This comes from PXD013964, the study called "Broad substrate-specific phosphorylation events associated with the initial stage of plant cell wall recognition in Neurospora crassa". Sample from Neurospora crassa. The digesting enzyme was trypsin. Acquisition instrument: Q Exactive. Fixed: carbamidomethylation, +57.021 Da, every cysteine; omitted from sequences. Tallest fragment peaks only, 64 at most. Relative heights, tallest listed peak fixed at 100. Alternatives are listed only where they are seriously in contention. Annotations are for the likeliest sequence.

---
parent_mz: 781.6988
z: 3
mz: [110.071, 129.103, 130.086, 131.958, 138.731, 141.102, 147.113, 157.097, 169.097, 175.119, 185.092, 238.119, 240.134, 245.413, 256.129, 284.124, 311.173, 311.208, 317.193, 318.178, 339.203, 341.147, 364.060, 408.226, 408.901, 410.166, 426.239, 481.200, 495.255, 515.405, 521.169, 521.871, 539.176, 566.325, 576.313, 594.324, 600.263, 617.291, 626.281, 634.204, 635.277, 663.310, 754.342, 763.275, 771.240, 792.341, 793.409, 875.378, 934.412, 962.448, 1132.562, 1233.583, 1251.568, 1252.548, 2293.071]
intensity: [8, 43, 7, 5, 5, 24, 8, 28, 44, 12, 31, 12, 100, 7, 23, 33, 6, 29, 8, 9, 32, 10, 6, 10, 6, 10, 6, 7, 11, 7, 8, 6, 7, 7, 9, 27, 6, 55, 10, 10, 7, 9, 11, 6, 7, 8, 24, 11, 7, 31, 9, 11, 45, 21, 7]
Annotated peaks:
* 240.134 = internal-APA
* 617.291 = y6
* 1251.568 = y12
* 129.103 = y1-H2O
* 284.124 = internal-PAD
* 339.203 = internal-PAAV
* 185.092 = b2
* 157.097 = a2
* 594.324 = b7
* 256.129 = b3
* 238.119 = b3-H2O
* 495.255 = b6
* 754.342 = y7
* 875.378 = y18 2+
* 341.147 = internal-PADG
* 626.281 = y12 2+
* 408.226 = internal-PAPAA
* 318.178 = y3
* 576.313 = b7-H2O
* 110.071 = Imm-H
* 147.113 = y1
* 635.277 = internal-PAAEEH
* 566.325 = a7
* 130.086 = y1-NH3
* 600.263 = y6-NH3
* 311.173 = internal-APAA
Assignment: SPAPAAVPADGSAPAAEEHPSDGNK
Confidence: 0.90
Alternatives: n/a
Calculated monoisotopic mass: 2342.0775 Da
Intensity explained: 62%
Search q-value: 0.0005
Organism: Neurospora crassa
Neutral mass: 2342.075 Da
Order taken from the database: S1-P2, P4-A6, P8-A13, P14-E18, P20-D22, G23-N24